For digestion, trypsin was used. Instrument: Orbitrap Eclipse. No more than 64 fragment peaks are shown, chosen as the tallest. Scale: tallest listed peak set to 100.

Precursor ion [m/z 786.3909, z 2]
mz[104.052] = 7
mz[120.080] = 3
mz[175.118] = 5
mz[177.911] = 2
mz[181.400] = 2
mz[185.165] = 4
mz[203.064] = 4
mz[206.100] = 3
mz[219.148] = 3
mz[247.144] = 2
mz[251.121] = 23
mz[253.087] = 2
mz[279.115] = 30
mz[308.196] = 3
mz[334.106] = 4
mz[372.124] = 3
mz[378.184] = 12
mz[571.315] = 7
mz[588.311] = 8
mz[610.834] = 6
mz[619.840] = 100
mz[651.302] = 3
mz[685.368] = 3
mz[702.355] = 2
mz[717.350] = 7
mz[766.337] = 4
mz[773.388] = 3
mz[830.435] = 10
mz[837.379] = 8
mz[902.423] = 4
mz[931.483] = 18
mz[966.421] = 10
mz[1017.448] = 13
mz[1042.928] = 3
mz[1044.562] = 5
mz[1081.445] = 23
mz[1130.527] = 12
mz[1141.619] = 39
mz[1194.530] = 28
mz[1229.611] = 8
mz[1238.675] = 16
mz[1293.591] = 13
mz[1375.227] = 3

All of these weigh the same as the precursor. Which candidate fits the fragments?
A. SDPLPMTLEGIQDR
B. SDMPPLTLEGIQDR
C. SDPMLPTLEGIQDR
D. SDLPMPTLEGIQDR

B (SDMPPLTLEGIQDR). Match counts for b and y ions: 7 for A, 13 for B, 9 for C and 7 for D.

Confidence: 99%
What each peak is: 619.840 y11(2+), 1141.619 y10, 931.483 y8, 1238.675 y11, 830.435 y7, 588.311 y5, 571.315 y10(2+), 104.052 imm(M), 717.350 y6, 610.834 y11-H2O(2+), 1044.562 y9, 175.118 y1, 203.064 b2, 334.106 b3, 308.196 int(PPL), 685.368 y12(2+)